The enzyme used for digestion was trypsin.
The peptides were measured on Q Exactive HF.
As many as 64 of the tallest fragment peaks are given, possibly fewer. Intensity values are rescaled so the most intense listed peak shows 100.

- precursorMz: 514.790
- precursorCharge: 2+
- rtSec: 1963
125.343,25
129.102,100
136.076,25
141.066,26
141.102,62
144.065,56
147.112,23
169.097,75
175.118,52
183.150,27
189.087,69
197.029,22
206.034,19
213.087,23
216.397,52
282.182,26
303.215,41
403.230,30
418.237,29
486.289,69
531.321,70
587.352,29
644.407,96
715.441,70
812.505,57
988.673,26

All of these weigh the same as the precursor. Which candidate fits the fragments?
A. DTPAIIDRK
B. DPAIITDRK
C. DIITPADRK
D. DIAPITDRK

Answer A: DTPAIIDRK. Series b and y, matched ions: 7 for A, 4 for B, 3 for C and 3 for D.

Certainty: 0.99
Explained peaks: 147.112 -> y1; 303.215 -> y2; 418.237 -> y3; 531.321 -> y4; 644.407 -> y5; 715.441 -> y6; 812.505 -> y7; 129.102 -> y1-H2O; 189.087 -> a2; 282.182 -> int PAI